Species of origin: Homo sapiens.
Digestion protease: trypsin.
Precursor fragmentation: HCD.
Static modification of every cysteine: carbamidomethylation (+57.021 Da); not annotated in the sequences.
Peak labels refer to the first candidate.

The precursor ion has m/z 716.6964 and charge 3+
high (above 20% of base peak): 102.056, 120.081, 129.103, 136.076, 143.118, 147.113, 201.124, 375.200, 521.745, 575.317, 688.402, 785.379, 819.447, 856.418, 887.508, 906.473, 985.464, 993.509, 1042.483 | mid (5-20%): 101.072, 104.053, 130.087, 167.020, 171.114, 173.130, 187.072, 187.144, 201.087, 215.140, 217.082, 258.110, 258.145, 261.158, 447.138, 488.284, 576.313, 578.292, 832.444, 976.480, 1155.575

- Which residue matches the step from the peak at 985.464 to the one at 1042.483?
  The spacing of 57.019 matches glycine (G), whose residue mass is 57.021.

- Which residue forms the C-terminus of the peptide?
  That is lysine (K).

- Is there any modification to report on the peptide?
  The answer is no.

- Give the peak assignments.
  101.072 -> immonium Q | 102.056 -> immonium E | 104.053 -> immonium M | 129.103 -> y1-H2O | 130.087 -> y1-NH3 | 143.118 -> int(GI-CO) | 147.113 -> y1 | 171.114 -> int(GI) | 173.130 -> int(IS-CO) | 187.072 -> int(EG) | 201.087 -> int(EA) | 201.124 -> int(IS) | 258.110 -> int(QE) | 258.145 -> int(GIS) | 261.158 -> y2 | 375.200 -> y3 | 488.284 -> y4 | 521.745 -> b9++ | 575.317 -> y5 | 578.292 -> b10++ | 688.402 -> y6 | 785.379 -> b6 | 819.447 -> y7 | 856.418 -> b7 | 906.473 -> y8 | 976.480 -> y9-NH3 | 985.464 -> b8 | 993.509 -> y9 | 1042.483 -> b9 | 1155.575 -> b10

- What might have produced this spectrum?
  RIQEEEAEGISSMLSLNNK
Confidence: 99%

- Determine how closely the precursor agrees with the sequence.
  That is an error of +6.8 ppm, since the calculated m/z is 716.6916.

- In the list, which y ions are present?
  y1, y2, y3, y4, y5, y6, y7, y8 and y9.